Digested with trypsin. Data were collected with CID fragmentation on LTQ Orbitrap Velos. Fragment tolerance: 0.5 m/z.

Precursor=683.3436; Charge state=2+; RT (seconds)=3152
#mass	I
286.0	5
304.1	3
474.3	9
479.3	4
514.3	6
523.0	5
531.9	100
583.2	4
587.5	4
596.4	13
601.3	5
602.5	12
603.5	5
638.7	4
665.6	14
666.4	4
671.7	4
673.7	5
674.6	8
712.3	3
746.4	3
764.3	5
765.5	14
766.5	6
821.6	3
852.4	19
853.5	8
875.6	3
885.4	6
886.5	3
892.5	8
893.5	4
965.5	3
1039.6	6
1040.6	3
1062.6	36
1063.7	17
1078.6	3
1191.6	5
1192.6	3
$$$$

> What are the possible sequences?
SSEPLSYQWLR
Est. probability: 0.99

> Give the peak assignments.
m/z 286.0: b3-18
m/z 304.1: b3
m/z 474.3: y3
m/z 514.3: b5
m/z 531.9: y8(2+)
m/z 583.2: b6-18
m/z 596.4: y9(2+)
m/z 601.3: b6
m/z 602.5: y4
m/z 603.5: y4 M+1
m/z 746.4: b7-18
m/z 764.3: b7
m/z 765.5: y5
m/z 766.5: y5 M+1
m/z 852.4: y6
m/z 853.5: y6 M+1
m/z 892.5: b8
m/z 893.5: b8 M+1
m/z 965.5: y7
m/z 1062.6: y8
m/z 1063.7: y8 M+1
m/z 1078.6: b9

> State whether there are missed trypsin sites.
No.

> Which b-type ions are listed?
b3, b5, b6, b7, b8 and b9.